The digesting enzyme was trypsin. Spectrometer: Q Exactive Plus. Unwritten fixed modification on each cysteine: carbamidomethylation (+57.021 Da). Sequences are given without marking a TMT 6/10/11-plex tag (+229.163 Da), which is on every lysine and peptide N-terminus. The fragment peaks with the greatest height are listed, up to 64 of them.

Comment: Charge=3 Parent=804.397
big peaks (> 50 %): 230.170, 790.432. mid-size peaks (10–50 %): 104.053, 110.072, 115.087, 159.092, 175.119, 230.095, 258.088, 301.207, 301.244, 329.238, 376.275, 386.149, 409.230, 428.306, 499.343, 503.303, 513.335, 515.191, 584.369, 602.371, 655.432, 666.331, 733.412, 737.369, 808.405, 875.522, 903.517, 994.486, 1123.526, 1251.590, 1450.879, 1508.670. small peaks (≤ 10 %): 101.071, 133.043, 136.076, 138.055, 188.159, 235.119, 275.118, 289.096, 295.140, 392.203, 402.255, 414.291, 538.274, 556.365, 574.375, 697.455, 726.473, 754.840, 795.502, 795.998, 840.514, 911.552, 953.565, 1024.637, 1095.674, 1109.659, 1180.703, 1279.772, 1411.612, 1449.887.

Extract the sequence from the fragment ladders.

The precursor's neutral mass is 2410.169 Da, given m/z 804.397 and charge 3+.

y series, C-terminal end first, starting from the mass of water plus a proton (19.018):
y1 175.119: +156.101 = R
y3 409.230: +234.111 = a gap that may be A + Y, or F + S, or H + P (this step gives no order)
y4 538.274: +129.044 = E
y5 666.331: +128.057 = Q
y6 737.369: +71.038 = A
y7 808.405: +71.036 = A
y8 994.486: +186.081 = W
y9 1123.526: +129.040 = E
y10 1251.590: +128.064 = Q
y11 1411.612: +160.022 = C(+57.02)
y12 1508.670: +97.058 = P
Remainder from the last y ion to MH+: 902.51 = residues not identified by this step

b ladder from the N-terminus, baseline proton = 1.007:
b1 301.207: +300.200 = A with the terminal +229.16
b2 402.255: +101.048 = T
b3 503.303: +101.048 = T
b4 602.371: +99.068 = V
b5 733.412: +131.041 = M
b6 790.432: +57.020 = G
b7 903.517: +113.085 = L/I

Together the steps give ATTVMGLPCQEWAAQE{234.111}R, with each open stretch written as its mass. L stands for leucine or isoleucine, which have the same mass.

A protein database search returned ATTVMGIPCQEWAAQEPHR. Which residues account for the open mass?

234.111 = PH (calculated 234.112)
Its calculated mass is 2410.172 Da, and the precursor gives 2410.169.

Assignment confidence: 0.99
Matched peaks: 101.071 = Q immonium; 104.053 = M immonium; 110.072 = H immonium; 133.043 = C(cam) immonium; 159.092 = W immonium; 175.119 = y1; 230.170 = cleaved tag; 235.119 = PH internal; 289.096 = CQ internal; 301.207 = b1; 386.149 = PCQ internal; 392.203 = y3-17; 402.255 = b2; 409.230 = y3; 503.303 = b3; 515.191 = PCQE internal; 538.274 = y4; 574.375 = a4; 602.371 = b4; 666.331 = y5; 733.412 = b5; 737.369 = y6; 754.840 = y12^2+; 790.432 = b6; 808.405 = y7; 875.522 = a7; 903.517 = b7; 994.486 = y8; 1123.526 = y9; 1251.590 = y10; 1411.612 = y11; 1508.670 = y12
Apparently also in the isolation window: VVAGVANALAHK, 2+, precursor 804.50. Ions: 376.275 = y1; 428.306 = b2; 499.343 = b3; 513.335 = y2; 556.365 = b4; 584.369 = y3; 655.432 = b5; 697.455 = y4; 726.473 = b6; 840.514 = b7; 911.552 = b8; 1024.637 = b9; 1095.674 = b10; 1109.659 = y9; 1180.703 = y10; 1279.772 = y11